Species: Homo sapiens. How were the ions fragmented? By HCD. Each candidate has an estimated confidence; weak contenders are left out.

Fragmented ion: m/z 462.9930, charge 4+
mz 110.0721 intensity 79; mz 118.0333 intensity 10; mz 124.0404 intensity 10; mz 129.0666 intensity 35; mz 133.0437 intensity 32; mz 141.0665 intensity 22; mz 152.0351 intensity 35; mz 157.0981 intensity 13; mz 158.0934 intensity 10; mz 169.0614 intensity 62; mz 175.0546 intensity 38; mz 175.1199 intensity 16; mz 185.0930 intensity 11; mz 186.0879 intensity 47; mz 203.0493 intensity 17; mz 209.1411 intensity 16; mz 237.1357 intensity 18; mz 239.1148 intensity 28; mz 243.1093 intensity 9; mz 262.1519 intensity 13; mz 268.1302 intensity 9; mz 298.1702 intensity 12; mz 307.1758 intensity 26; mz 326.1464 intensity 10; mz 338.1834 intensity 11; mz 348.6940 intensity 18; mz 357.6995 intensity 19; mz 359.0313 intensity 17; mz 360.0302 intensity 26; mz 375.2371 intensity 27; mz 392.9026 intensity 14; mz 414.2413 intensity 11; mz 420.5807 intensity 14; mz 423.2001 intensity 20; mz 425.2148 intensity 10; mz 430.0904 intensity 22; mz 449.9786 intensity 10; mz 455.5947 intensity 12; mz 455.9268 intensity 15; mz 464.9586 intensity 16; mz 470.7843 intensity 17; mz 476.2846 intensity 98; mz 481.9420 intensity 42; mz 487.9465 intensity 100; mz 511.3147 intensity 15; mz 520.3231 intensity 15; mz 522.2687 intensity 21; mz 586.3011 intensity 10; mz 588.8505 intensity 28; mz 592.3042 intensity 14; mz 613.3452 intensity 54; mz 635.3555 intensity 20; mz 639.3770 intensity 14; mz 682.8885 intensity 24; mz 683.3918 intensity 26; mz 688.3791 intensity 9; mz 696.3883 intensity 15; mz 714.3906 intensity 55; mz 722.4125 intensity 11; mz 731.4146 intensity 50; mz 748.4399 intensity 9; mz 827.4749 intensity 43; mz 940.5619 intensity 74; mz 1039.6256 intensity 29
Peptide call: [Acetyl]-QGC[Carbamidomethyl]PSTHVLLTHTISR
Probability correct: 0.99
PTMs: acetylation on the N-terminus and carbamidomethylation on C3
Formula: C78H129N25O25S
Backbone bonds with an ion: 13 of 15
From protein: Tumor necrosis factor (TNF, P01375)
Position in protein: 143-158
Order taken from the database: Q1-C3
Peak identities: 487.9465 y13^3, 476.2846 y4, 110.0721 imm(H), 940.5619 y8, 714.3906 y6, 613.3452 y5, 731.4146 y13^2, 827.4749 y7, 133.0437 imm(C(cam)), 1039.6256 y9, 588.8505 y10^2, 239.1148 internal TH, 375.2371 y3, 683.3918 y12^2 iso1, 307.1758 y5^2, 682.8885 y12^2, 522.2687 internal PSTHV, 635.3555 internal PSTHVL, 423.2001 internal PSTH, 357.6995 y6^2, 237.1357 internal HV, 348.6940 y6-H2O^2, 470.7843 y8^2, 175.1199 y1, 209.1411 internal HV-CO, 520.3231 y9^2, 455.9268 y12^3 iso1, 696.3883 y6-H2O, 511.3147 y9-H2O^2, 392.9026 y10^3, 639.3770 y11^2, 157.0981 internal PS-CO, 262.1519 y2, 298.1702 y5-H2O^2, 455.5947 y12^3, 185.0930 internal PS, 722.4125 y13-H2O^2, 338.1834 internal THV, 414.2413 y7^2, 326.1464 internal STH, 425.2148 internal STHV, 158.0934 y1-NH3